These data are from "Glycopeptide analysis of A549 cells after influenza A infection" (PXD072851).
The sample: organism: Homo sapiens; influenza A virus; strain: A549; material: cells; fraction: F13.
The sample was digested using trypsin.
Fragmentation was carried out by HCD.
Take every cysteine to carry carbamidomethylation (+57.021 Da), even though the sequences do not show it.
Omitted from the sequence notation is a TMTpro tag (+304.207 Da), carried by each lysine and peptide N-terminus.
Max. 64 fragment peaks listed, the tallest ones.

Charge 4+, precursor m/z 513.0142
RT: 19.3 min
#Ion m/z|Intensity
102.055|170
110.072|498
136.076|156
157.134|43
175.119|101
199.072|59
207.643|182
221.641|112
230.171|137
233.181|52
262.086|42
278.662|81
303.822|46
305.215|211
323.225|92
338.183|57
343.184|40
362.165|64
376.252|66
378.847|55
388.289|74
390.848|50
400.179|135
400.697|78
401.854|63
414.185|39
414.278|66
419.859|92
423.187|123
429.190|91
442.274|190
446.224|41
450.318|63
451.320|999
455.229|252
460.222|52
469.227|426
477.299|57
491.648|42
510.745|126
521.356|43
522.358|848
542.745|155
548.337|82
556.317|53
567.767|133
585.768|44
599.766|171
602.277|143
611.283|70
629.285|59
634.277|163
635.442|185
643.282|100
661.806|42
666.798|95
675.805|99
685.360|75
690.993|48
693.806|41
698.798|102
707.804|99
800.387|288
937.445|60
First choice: HNEDHM(+15.99)NSELAK (prob. 99%)
Mods: oxidation on M6
Precursor error: +1.7 ppm
Matched intensity: 65%
Organism: Homo sapiens
Observed mass: 2048.028 Da
What each peak is: 451.320: y1 | 522.358: y2 | 635.442: y3 | 442.274: b1 | 221.641: b1++ | 556.317: b2 | 278.662: b2++ | 685.360: b3 | 343.184: b3++ | 800.387: b4 | 400.697: b4++ | 937.445: b5 | 469.227: b5++ | 542.745: b6++ | 362.165: b6+++ | 599.766: b7++ | 400.179: b7+++ | 643.282: b8++ | 429.190: b8+++ | 707.804: b9++ | 460.222: b5-H2O++ | 634.277: b8-H2O++ | 698.798: b9-H2O++ | 414.278: a1 | 262.086: M(+15.99)N internal | 102.055: Imm-E | 110.072: Imm-H | 305.215: tag ion